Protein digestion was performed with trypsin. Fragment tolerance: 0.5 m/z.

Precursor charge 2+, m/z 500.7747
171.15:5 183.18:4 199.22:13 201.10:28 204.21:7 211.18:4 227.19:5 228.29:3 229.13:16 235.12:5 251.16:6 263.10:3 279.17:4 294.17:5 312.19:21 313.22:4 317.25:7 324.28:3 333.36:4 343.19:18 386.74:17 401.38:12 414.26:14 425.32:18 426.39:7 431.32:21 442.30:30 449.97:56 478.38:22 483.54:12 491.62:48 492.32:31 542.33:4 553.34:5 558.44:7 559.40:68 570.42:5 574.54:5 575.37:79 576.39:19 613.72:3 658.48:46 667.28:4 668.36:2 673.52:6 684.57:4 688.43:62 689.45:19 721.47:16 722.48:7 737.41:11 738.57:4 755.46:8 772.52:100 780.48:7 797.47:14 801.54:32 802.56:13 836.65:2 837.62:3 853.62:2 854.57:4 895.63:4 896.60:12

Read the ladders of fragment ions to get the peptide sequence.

Precursor m/z = 500.7747, charge = 2+, neutral mass = 999.535 Da.

y series read C-terminus first; origin at water plus a proton (19.018):
y2 204.21: +185.19 = maybe A + N, or G + K/Q; order not shown
y3 317.25: +113.04 = L/I
y4 431.32: +114.07 = N
y5 559.40: +128.08 = K/Q
y6 658.48: +99.08 = V
y7 772.52: +114.04 = N
Remainder from the last y ion to MH+: 228.02 = maybe D + L/I, or E + V, or M + P, or N + N; order not shown

We read the b series from the N-terminus, starting from a proton (1.007):
b2 229.13: +228.12 = maybe D + L/I, or E + V, or M + P, or N + N; order not shown
b3 343.19: +114.06 = N
b4 442.30: +99.11 = V
b5 570.42: +128.12 = K/Q
b7 797.47: +227.05 = maybe A + R, or K/Q + V, or L/I + N; order not shown
b8 854.57: +57.10 = G
Remainder from the last b ion to MH+ minus water: 127.96 = K/Q

Result: {228.12}NV(K/Q)NLG(K/Q), incomplete where a mass is shown. Leu and Ile weigh the same, so both are written L.

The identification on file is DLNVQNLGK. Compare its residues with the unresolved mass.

The gap of 228.12 is DL, calculated 228.111.
The peptide's calculated mass is 999.535 Da.

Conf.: secure
What each peak is: 772.52 y7; 559.40 y5; 491.62 parent-H2O++; 658.48 y6; 442.30 b4; 201.10 a2; 431.32 y4; 343.19 b3; 425.32 b4-NH3; 386.74 y7++; 229.13 b2; 414.26 y4-NH3 or a4; 797.47 b7; 755.46 y7-NH3; 780.48 b7-NH3; 204.21 y2; 317.25 y3; 426.39 b4-NH3 iso1; 570.42 b5; 553.34 b5-NH3; 854.57 b8; 667.28 b6-NH3; 211.18 b2-H2O; 668.36 b6-NH3 iso1